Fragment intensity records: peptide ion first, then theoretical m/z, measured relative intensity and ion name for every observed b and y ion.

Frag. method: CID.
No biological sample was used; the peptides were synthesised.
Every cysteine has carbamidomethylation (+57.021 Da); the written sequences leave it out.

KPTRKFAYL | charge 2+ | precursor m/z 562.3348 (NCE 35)
> 226.155 | 5 [b2]
> 242.156 | 1 [b4^2]
> 295.165 | 11 [y2]
> 306.203 | 1 [b5^2]
> 321.186 | 1 [y5^2]
> 327.203 | 1 [b3]
> 366.202 | 1 [y3]
> 379.737 | 2 [b6^2]
> 399.237 | 1 [y6^2]
> 415.256 | 13 [b7^2]
> 449.761 | 2 [y7^2]
> 483.304 | 13 [b4]
> 496.787 | 100 [b8^2]
> 498.287 | 65 [y8^2]
> 513.271 | 2 [y4]
> 611.399 | 7 [b5]
> 641.366 | 4 [y5]
> 758.467 | 8 [b6]
> 797.467 | 2 [y6]
> 829.504 | 15 [b7]
> 898.515 | 8 [y7]
> 992.568 | 1 [b8]
> 995.567 | 34 [y8]

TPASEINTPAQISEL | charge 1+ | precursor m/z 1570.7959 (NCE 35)
> 486.219 | 1 [b5]
> 589.319 | 3 [y5]
> 599.304 | 5 [b6]
> 660.356 | 2 [y6]
> 713.346 | 17 [b7]
> 757.409 | 85 [y7]
> 814.394 | 39 [b8]
> 858.457 | 29 [y8]
> 911.447 | 3 [b9]
> 972.500 | 20 [y9]
> 982.484 | 11 [b10]
> 1085.584 | 12 [y10]
> 1110.543 | 29 [b11]
> 1214.626 | 5 [y11]
> 1223.627 | 100 [b12]
> 1301.658 | 13 [y12]
> 1310.659 | 15 [b13]
> 1372.695 | 10 [y13]
> 1439.701 | 60 [b14]
> 1469.748 | 5 [y14]

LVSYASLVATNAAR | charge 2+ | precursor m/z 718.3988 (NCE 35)
> 213.160 | 1 [b2]
> 246.156 | 5 [y2]
> 300.192 | 2 [b3]
> 317.193 | 6 [y3]
> 408.240 | 1 [y8^2]
> 431.236 | 27 [y4]
> 463.255 | 1 [b4]
> 487.275 | 1 [y10^2]
> 532.284 | 53 [y5]
> 534.292 | 8 [b5]
> 568.807 | 1 [y11^2]
> 603.321 | 100 [y6]
> 612.323 | 5 [y12^2]
> 621.324 | 7 [b6]
> 661.857 | 1 [y13^2]
> 702.389 | 64 [y7]
> 734.408 | 19 [b7]
> 815.473 | 40 [y8]
> 833.477 | 27 [b8]
> 902.505 | 35 [y9]
> 904.514 | 23 [b9]
> 973.543 | 17 [y10]
> 1005.562 | 12 [b10]
> 1119.604 | 4 [b11]
> 1136.606 | 5 [y11]
> 1190.642 | 10 [b12]
> 1223.638 | 16 [y12]
> 1261.679 | 8 [b13]
> 1322.706 | 1 [y13]

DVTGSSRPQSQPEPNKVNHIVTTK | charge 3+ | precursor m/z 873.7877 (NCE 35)
> 248.160 | 1 [y2]
> 281.184 | 1 [y5^2]
> 316.150 | 2 [b3]
> 349.208 | 21 [y3]
> 352.172 | 1 [b7^2]
> 373.172 | 1 [b4]
> 400.698 | 2 [b8^2]
> 448.277 | 23 [y4]
> 456.269 | 5 [y8^2]
> 460.204 | 2 [b5]
> 508.244 | 1 [b10^2]
> 520.317 | 5 [y9^2]
> 547.236 | 3 [b6]
> 561.361 | 9 [y5]
> 572.273 | 4 [b11^2]
> 577.338 | 3 [y10^2]
> 620.799 | 5 [b12^2]
> 625.864 | 98 [y11^2]
> 685.321 | 6 [b13^2]
> 690.386 | 5 [y12^2]
> 698.420 | 11 [y6]
> 703.337 | 31 [b7]
> 733.847 | 1 [b14^2]
> 738.912 | 52 [y13^2]
> 800.390 | 2 [b8]
> 802.941 | 71 [y14^2]
> 812.462 | 28 [y7]
> 854.916 | 2 [b16^2]
> 904.450 | 20 [b17^2]
> 910.487 | 3 [y16^2]
> 911.531 | 34 [y8]
> 928.448 | 13 [b9]
> 959.013 | 27 [y17^2]
> 961.472 | 15 [b18^2]
> 1015.480 | 16 [b10]
> 1030.001 | 35 [b19^2]
> 1037.064 | 6 [y18^2]
> 1039.626 | 12 [y9]
> 1080.580 | 12 [y19^2]
> 1086.543 | 53 [b20^2]
> 1124.096 | 7 [y20^2]
> 1136.078 | 96 [b21^2]
> 1143.539 | 100 [b11]
> 1152.606 | 36 [y21^2]
> 1153.669 | 18 [y10]
> 1186.601 | 22 [b22^2]
> 1203.130 | 52 [y22^2]
> 1237.125 | 13 [b23^2]
> 1240.592 | 2 [b12]
> 1250.722 | 61 [y11]
> 1252.664 | 10 [y23^2]
> 1369.634 | 73 [b13]
> 1379.764 | 2 [y12]
> 1466.687 | 1 [b14]
> 1476.817 | 15 [y13]
> 1580.730 | 3 [b15]
> 1691.907 | 1 [y15]
> 1708.825 | 1 [b16]
> 1807.893 | 1 [b17]
> 1917.019 | 1 [y17]
> 1921.936 | 1 [b18]

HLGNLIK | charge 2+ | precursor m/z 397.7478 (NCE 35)
> 147.113 | 22 [y1]
> 244.166 | 1 [y4^2]
> 251.150 | 56 [b2]
> 260.197 | 7 [y2]
> 268.153 | 1 [b5^2]
> 308.172 | 1 [b3]
> 324.695 | 1 [b6^2]
> 329.218 | 1 [y6^2]
> 373.281 | 1 [y3]
> 422.215 | 7 [b4]
> 487.324 | 1 [y4]
> 535.299 | 52 [b5]
> 544.345 | 100 [y5]
> 648.383 | 62 [b6]
> 657.429 | 48 [y6]

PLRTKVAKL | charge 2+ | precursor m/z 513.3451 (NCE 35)
> 211.144 | 1 [b2]
> 260.197 | 4 [y2]
> 298.698 | 1 [b5^2]
> 330.226 | 1 [y6^2]
> 331.234 | 4 [y3]
> 348.232 | 1 [b6^2]
> 367.245 | 2 [b3]
> 383.750 | 4 [b7^2]
> 408.277 | 1 [y7^2]
> 430.302 | 2 [y4]
> 447.798 | 100 [b8^2]
> 464.819 | 1 [y8^2]
> 468.293 | 1 [b4]
> 558.397 | 1 [y5]
> 596.388 | 3 [b5]
> 659.445 | 1 [y6]
> 695.456 | 8 [b6]
> 766.493 | 18 [b7]
> 815.546 | 1 [y7]
> 894.588 | 1 [b8]

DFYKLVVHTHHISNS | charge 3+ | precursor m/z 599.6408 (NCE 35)
> 220.093 | 6 [y2]
> 263.103 | 8 [b2]
> 279.138 | 1 [y5^2]
> 307.125 | 6 [y3]
> 334.176 | 1 [b5^2]
> 347.667 | 2 [y6^2]
> 398.191 | 5 [y7^2]
> 420.209 | 5 [y4]
> 426.166 | 7 [b3]
> 433.245 | 1 [b7^2]
> 466.720 | 9 [y8^2]
> 501.774 | 14 [b8^2]
> 516.255 | 5 [y9^2]
> 552.298 | 15 [b9^2]
> 554.261 | 9 [b4]
> 557.268 | 21 [y5]
> 620.827 | 5 [b10^2]
> 622.331 | 14 [y11^2]
> 667.345 | 5 [b5]
> 686.378 | 15 [y12^2]
> 689.357 | 35 [b11^2]
> 694.327 | 10 [y6]
> 745.899 | 100 [b12^2]
> 766.413 | 11 [b6]
> 767.910 | 25 [y13^2]
> 789.415 | 46 [b13^2]
> 795.374 | 11 [y7]
> 841.444 | 4 [y14^2]
> 846.436 | 13 [b14^2]
> 865.482 | 11 [b7]
> 932.433 | 3 [y8]
> 1002.541 | 3 [b8]
> 1031.502 | 1 [y9]
> 1103.588 | 1 [b9]
> 1130.570 | 1 [y10]
> 1240.647 | 1 [b10]

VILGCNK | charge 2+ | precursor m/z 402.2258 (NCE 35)
> 147.113 | 1 [y1]
> 213.160 | 32 [b2]
> 239.608 | 1 [y4^2]
> 261.156 | 1 [y2]
> 296.150 | 3 [y5^2]
> 326.244 | 5 [b3]
> 352.692 | 1 [y6^2]
> 383.265 | 1 [b4]
> 421.186 | 1 [y3]
> 478.208 | 17 [y4]
> 543.296 | 1 [b5]
> 591.292 | 100 [y5]
> 657.339 | 1 [b6]
> 704.376 | 2 [y6]

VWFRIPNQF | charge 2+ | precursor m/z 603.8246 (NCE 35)
> 286.155 | 29 [b2]
> 294.145 | 5 [y2]
> 295.166 | 1 [b4^2]
> 351.708 | 1 [b5^2]
> 400.234 | 1 [b6^2]
> 408.188 | 2 [y3]
> 433.223 | 4 [b3]
> 457.256 | 3 [b7^2]
> 461.251 | 1 [y7^2]
> 505.241 | 77 [y4]
> 521.285 | 91 [b8^2]
> 554.290 | 11 [y8^2]
> 589.325 | 14 [b4]
> 618.325 | 11 [y5]
> 702.409 | 100 [b5]
> 774.426 | 13 [y6]
> 799.461 | 4 [b6]
> 913.504 | 9 [b7]
> 921.494 | 69 [y7]
> 1041.563 | 4 [b8]
> 1107.573 | 1 [y8]

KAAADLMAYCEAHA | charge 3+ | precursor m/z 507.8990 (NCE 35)
> 200.139 | 2 [b2]
> 214.100 | 1 [y4^2]
> 227.114 | 14 [y2]
> 229.124 | 1 [b5^2]
> 271.176 | 1 [b3]
> 285.666 | 2 [b6^2]
> 294.116 | 14 [y5^2]
> 298.151 | 10 [y3]
> 342.214 | 5 [b4]
> 351.186 | 22 [b7^2]
> 375.647 | 87 [y6^2]
> 386.705 | 72 [b8^2]
> 411.166 | 90 [y7^2]
> 427.194 | 30 [y4]
> 457.241 | 7 [b5]
> 468.236 | 55 [b9^2]
> 476.686 | 24 [y8^2]
> 533.228 | 2 [y9^2]
> 548.252 | 39 [b10^2]
> 570.325 | 61 [b6]
> 587.224 | 100 [y5]
> 612.773 | 22 [b11^2]
> 626.260 | 2 [y11^2]
> 648.292 | 39 [b12^2]
> 661.779 | 3 [y12^2]
> 697.297 | 3 [y13^2]
> 701.365 | 76 [b7]
> 716.821 | 25 [b13^2]
> 750.288 | 90 [y6]
> 772.402 | 65 [b8]
> 821.325 | 49 [y7]
> 935.466 | 8 [b9]
> 952.365 | 2 [y8]
> 1095.496 | 1 [b10]
> 1224.539 | 1 [b11]

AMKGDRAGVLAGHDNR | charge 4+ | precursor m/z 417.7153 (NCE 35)
> 145.085 | 1 [y2^2]
> 166.094 | 1 [b3^2]
> 175.119 | 28 [y1]
> 181.087 | 1 [y4^3]
> 194.604 | 1 [b4^2]
> 200.095 | 1 [y5^3]
> 202.598 | 1 [y3^2]
> 203.085 | 8 [b2]
> 220.448 | 1 [b6^3]
> 244.127 | 1 [b7^3]
> 252.118 | 1 [b5^2]
> 261.468 | 1 [y7^3]
> 263.134 | 1 [b8^3]
> 271.128 | 28 [y4^2]
> 289.162 | 83 [y2]
> 294.491 | 1 [y8^3]
> 296.157 | 1 [b9^3]
> 299.638 | 17 [y5^2]
> 313.498 | 1 [y9^3]
> 330.168 | 5 [b6^2]
> 331.180 | 2 [b3]
> 333.852 | 2 [b10^3]
> 335.157 | 13 [y6^2]
> 357.531 | 3 [b11^3]
> 365.687 | 1 [b7^2]
> 376.538 | 4 [b12^3]
> 388.201 | 6 [b4]
> 391.699 | 10 [y7^2]
> 404.189 | 26 [y3]
> 422.224 | 19 [b13^3]
> 427.553 | 5 [y12^3]
> 441.233 | 7 [y8^2]
> 443.732 | 5 [b9^2]
> 460.566 | 100 [b14^3]
> 469.744 | 11 [y9^2]
> 498.581 | 5 [b15^3]
> 503.228 | 8 [b5]
> 505.262 | 13 [y10^2]
> 541.248 | 12 [y4]
> 583.313 | 5 [y11^2]
> 598.269 | 23 [y5]
> 632.833 | 1 [b13^2]
> 659.329 | 1 [b6]
> 669.306 | 49 [y6]
> 669.337 | 49 [y13^2]
> 690.346 | 1 [b14^2]
> 730.366 | 1 [b7]
> 733.385 | 2 [y14^2]
> 747.368 | 1 [b15^2]
> 782.390 | 2 [y7]
> 787.388 | 1 [b8]
> 886.456 | 1 [b9]
> 938.480 | 1 [y9]
> 999.540 | 1 [b10]
> 1009.517 | 1 [y10]
> 1070.578 | 1 [b11]